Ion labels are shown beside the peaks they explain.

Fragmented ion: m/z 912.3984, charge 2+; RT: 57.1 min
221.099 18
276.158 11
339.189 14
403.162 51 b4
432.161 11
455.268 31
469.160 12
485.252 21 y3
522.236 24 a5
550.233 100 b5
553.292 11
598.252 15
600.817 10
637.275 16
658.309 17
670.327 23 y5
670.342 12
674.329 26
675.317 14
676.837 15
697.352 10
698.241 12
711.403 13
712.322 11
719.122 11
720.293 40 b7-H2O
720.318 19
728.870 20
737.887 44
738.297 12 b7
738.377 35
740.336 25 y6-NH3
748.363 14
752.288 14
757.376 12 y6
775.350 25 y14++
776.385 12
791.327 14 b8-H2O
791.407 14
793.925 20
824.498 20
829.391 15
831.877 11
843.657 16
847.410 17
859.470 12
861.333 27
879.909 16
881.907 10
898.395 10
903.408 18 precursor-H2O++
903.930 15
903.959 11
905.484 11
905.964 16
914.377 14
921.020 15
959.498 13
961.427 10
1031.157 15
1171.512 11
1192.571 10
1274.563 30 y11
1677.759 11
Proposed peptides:
1. (-17.03)-QYAGFSTAEESNAFYR - 0.90
Mods: cyclisation to pyroglutamate on the N-terminus
Formula: C82H110N20O28
Monoisotopic mass: 1822.7798 Da
Error: +1.3 ppm
Share of listed intensity explained: 33%
Bonds covered: 7 of 15
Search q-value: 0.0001
Residues whose order the peaks leave open: Q1-Y2, A3-G4, S6-T7, A8-E10, N12-A13, F14-R16

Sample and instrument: For digestion, trypsin was used. The instrument used was timsTOF Pro.